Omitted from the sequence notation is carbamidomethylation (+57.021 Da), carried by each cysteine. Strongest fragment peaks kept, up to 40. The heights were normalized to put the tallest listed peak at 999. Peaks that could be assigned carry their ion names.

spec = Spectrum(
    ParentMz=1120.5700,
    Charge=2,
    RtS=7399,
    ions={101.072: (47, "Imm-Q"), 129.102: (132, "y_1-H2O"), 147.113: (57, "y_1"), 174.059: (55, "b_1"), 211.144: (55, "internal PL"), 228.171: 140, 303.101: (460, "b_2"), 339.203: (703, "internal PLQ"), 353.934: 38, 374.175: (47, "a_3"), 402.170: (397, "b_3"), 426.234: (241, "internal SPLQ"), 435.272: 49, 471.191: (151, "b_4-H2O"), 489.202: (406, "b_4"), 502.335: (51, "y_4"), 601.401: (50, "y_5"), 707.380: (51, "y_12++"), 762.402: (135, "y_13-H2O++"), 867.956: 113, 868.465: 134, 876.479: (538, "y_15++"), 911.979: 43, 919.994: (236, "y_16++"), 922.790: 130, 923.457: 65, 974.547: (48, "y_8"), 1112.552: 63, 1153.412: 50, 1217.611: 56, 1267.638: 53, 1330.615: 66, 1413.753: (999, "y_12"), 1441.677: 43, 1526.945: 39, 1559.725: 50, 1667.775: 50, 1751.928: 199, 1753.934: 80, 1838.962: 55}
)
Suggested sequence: [Acetyl]-MEVSPLQPVNENMQVNKIK (confident, 99%)
PTMs: acetylation on the N-terminus; Theoretical neutral mass: 2239.1341 Da; Precursor error: -3.8 ppm; Intensity explained: 76%; Cleavages seen: 9 of 18; Taxon: Homo sapiens

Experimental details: Species of origin: Homo sapiens. Experimental condition: strain: K562; material: nuclear fraction; extract: total protein; method: nanoLC-MS/MS Q Exactive Plus, data-dependent. Digestion enzyme: trypsin. Fragmentation technique: HCD.